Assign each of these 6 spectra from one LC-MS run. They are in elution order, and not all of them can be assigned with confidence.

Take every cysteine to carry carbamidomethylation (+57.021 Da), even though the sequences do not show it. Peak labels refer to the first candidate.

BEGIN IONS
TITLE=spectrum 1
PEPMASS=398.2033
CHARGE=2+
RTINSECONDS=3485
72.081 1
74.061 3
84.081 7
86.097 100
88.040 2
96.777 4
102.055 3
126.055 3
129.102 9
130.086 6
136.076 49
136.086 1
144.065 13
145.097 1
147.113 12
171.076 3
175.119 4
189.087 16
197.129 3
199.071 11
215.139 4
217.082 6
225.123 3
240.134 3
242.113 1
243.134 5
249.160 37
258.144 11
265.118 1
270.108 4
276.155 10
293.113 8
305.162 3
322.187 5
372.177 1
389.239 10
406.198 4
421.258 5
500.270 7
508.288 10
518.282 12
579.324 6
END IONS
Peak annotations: 72.081 = imm. V; 74.061 = imm. T; 88.040 = a1; 175.119 = y1; 189.087 = a2; 199.071 = b2-H2O; 217.082 = b2; 270.108 = b3-H2O; 305.162 = y2-NH3; 322.187 = y2; 421.258 = y3; 508.288 = y4; 579.324 = y5
Sequence: DTASVFR (99%)
Modifications: none
Molecular formula: C34H54N10O12
Taxon: Escherichia coli
Neutral mass: 794.392 Da

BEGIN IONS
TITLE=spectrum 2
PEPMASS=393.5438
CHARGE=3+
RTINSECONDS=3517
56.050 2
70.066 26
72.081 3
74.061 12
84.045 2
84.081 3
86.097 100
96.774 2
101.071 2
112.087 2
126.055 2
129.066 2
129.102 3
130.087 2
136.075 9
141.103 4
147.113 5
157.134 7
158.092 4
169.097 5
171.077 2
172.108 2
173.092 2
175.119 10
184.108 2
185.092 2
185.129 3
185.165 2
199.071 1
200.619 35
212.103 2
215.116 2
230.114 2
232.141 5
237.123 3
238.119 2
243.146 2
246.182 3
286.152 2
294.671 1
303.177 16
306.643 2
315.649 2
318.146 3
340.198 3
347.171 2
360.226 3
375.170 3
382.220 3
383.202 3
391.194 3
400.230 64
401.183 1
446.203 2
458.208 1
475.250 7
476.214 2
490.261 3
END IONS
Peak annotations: 70.066 = imm. P; 74.061 = imm. T; 86.097 = imm. L/I; 101.071 = a2; 112.087 = imm. R-NH3; 129.066 = b2; 136.075 = imm. Y; 141.103 = int(PA-CO); 158.092 = y1-NH3; 169.097 = int(PA); 173.092 = int(AT); 175.119 = y1; 200.619 = y4²⁺; 212.103 = b3-H2O; 215.116 = y2-NH3; 230.114 = b3; 232.141 = y2; 286.152 = y3-NH3; 303.177 = y3; 375.170 = b4-H2O; 382.220 = y4-H2O; 383.202 = y4-NH3; 400.230 = y4; 446.203 = b5-H2O
Sequence: AGTYATTLPAGR (99%)
Modifications: none
Molecular formula: C51H83N15O17
Taxon: Escherichia coli
Neutral mass: 1177.610 Da

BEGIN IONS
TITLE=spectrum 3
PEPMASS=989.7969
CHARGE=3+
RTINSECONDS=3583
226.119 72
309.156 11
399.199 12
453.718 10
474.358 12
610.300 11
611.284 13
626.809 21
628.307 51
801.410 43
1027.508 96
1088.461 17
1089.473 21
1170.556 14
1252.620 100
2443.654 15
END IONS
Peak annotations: 226.119 = int(QP); 399.199 = b5; 610.300 = b7-H2O; 611.284 = b7-NH3; 626.809 = y12²⁺; 628.307 = b7; 801.410 = y8; 1027.508 = y10; 1252.620 = y12
Sequence: AAGAQTQPEEGQQFSGQPQPEPQAEAGTK (60%)
Neutral mass: 2966.369 Da

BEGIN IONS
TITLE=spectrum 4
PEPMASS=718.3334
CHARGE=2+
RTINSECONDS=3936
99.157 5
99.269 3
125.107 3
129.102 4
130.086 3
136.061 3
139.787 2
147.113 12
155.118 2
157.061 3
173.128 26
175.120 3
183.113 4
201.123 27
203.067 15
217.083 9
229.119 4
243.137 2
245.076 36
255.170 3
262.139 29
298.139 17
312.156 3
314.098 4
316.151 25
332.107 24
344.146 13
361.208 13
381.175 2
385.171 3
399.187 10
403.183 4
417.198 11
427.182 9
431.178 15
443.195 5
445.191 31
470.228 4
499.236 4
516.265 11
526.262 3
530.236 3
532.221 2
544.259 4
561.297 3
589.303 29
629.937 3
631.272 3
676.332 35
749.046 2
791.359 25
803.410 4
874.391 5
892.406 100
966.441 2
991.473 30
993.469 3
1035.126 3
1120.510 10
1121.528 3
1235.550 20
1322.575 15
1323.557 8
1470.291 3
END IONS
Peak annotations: 129.102 = y1-H2O; 130.086 = y1-NH3; 147.113 = y1; 173.128 = a2; 183.113 = b2-H2O; 201.123 = b2; 203.067 = int(SD); 217.083 = int(TD); 229.119 = int(EV); 245.076 = int(DE); 262.139 = y2; 298.139 = b3-H2O; 314.098 = int(SDE-H2O); 316.151 = b3; 332.107 = int(SDE); 344.146 = int(DEV); 361.208 = y3; 403.183 = int(VTDS); 417.198 = a4; 427.182 = b4-H2O; 431.178 = int(SDEV); 443.195 = int(PMVD); 445.191 = b4; 516.265 = a5; 544.259 = b5; 589.303 = y5; 676.332 = y6; 791.359 = y7; 874.391 = y8-H2O; 892.406 = y8; 991.473 = y9; 1120.510 = y10; 1235.550 = y11; 1322.575 = y12
Sequence: LSDEVTDSPMVDK (99%)
Modifications: none
Molecular formula: C59H98N14O25S
Taxon: Escherichia coli
Neutral mass: 1434.652 Da

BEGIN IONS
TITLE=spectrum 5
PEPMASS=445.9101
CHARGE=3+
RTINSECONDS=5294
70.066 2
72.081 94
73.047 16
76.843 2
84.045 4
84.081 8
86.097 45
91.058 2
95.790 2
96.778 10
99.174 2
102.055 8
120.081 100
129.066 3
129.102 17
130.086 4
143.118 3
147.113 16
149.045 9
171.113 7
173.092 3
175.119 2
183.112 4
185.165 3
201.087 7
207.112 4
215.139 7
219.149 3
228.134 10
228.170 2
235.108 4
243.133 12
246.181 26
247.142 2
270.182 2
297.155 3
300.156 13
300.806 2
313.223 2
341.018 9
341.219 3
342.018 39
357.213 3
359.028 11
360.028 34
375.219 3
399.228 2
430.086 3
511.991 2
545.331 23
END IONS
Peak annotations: 72.081 = imm. V; 84.045 = imm. E-H2O; 84.081 = imm. K-NH3; 86.097 = imm. L/I; 102.055 = imm. E; 120.081 = imm. F; 129.066 = b2; 129.102 = y1-H2O; 130.086 = y1-NH3; 143.118 = int(VA-CO); 147.113 = y1; 171.113 = int(VA); 173.092 = int(AE-CO); 201.087 = int(AE); 207.112 = int(SF-CO); 215.139 = int(LE-CO); 219.149 = int(FV-CO); 228.134 = b3; 228.170 = y2-H2O; 235.108 = int(SF); 243.133 = int(LE); 246.181 = y2; 247.142 = int(FV); 270.182 = int(GVL); 300.156 = int(VAE); 313.223 = a4; 341.219 = b4; 357.213 = y3-H2O; 375.219 = y3; 545.331 = y5
Sequence: AGVLESSFVAEVK (99%)
Modifications: none
Molecular formula: C60H98N14O20
Taxon: Escherichia coli
Neutral mass: 1334.708 Da

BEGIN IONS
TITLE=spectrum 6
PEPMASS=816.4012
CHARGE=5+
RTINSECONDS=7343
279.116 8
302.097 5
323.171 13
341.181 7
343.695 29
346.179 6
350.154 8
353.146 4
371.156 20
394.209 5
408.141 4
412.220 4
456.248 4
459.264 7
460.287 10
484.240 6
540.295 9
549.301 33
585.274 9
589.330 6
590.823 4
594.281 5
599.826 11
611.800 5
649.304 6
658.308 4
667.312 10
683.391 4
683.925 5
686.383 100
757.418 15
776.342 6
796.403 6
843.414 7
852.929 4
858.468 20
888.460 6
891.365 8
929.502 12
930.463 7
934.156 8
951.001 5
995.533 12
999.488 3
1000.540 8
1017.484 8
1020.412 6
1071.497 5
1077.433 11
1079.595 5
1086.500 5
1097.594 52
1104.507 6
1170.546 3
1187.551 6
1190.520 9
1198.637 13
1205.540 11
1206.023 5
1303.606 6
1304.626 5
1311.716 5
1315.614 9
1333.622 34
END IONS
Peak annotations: 302.097 = int(DEG); 341.181 = int(TPAA); 343.695 = y6²⁺; 346.179 = int(MIT); 371.156 = int(PASD); 408.141 = int(YED); 412.220 = int(PAATA); 456.248 = y9-H2O²⁺; 459.264 = int(LMIT); 460.287 = y4; 484.240 = int(PASDI); 540.295 = y11-H2O²⁺; 549.301 = y11²⁺; 589.330 = y5; 590.823 = y12-H2O²⁺; 594.281 = b11-H2O²⁺; 599.826 = y12²⁺; 658.308 = b12-H2O²⁺; 667.312 = b12²⁺; 683.391 = b6; 686.383 = y6; 757.418 = y7; 843.414 = b7; 858.468 = y8; 929.502 = y9; 930.463 = b8; 1000.540 = y10; 1017.484 = b9; 1079.595 = y11-H2O; 1086.500 = b10-H2O; 1097.594 = y11; 1104.507 = b10; 1187.551 = b11-H2O; 1198.637 = y12; 1311.716 = y13; 1315.614 = b12-H2O; 1333.622 = b12
Sequence: YVIGHLCSSSTQPASDIYEDEGILMITPAATAPELTAR (90%)
Modifications: only the fixed ones
Molecular formula: C177H281N45O61S2
Neutral mass: 4076.970 Da

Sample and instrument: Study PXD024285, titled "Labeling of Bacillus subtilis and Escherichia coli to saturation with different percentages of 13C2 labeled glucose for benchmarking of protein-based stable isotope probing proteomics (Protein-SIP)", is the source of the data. The study's record names Escherichia coli and Bacillus subtilis subsp. subtilis 6051-HGW. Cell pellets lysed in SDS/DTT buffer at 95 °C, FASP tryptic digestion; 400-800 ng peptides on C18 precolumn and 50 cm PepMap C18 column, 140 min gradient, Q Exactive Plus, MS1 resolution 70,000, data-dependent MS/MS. Experimental condition: strain: K12; material: cells; medium: M9 minimal medium with glucose; treatment: glucose-2-13C labeling; dose: 0% 13C2 glucose (natural abundance). Proteins were cut into peptides with trypsin. Precursors were fragmented using HCD; instrument: Q Exactive Plus.